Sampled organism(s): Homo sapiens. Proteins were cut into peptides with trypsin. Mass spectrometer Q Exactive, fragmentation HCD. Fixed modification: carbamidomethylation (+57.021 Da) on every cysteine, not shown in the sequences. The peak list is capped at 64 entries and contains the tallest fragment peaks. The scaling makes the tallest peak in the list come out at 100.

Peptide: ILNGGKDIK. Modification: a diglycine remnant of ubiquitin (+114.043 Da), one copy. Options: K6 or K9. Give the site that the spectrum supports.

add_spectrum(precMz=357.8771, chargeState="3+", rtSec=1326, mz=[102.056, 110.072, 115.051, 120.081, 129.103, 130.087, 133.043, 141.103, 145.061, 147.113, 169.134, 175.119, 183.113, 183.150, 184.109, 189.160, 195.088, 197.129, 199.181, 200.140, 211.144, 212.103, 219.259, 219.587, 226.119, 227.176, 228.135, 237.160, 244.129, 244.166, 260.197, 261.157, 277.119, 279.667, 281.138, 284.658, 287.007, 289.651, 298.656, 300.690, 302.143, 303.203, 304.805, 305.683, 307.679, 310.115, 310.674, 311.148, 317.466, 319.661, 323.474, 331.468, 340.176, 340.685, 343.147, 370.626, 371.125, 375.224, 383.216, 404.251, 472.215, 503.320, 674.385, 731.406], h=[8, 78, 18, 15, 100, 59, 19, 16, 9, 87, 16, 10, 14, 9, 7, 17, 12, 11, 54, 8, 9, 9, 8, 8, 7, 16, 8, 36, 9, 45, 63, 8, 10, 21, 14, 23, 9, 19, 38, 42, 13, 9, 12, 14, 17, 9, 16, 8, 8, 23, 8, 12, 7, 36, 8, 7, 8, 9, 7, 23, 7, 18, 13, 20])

Fits K6, not K9: y1 at 147.113, y2 at 260.197 and y3 at 375.224. It sits on K6: ILNGGK(gg)DIK.

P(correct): 0.99
Assignments:
* 147.113 = y1
* 260.197 = y2
* 375.224 = y3
* 674.385 = y5
* 731.406 = y6
* 227.176 = b2
* 129.103 = y1-H2O
* 130.087 = y1-NH3
* 199.181 = a2
* 472.215 = GGK(gg)D internal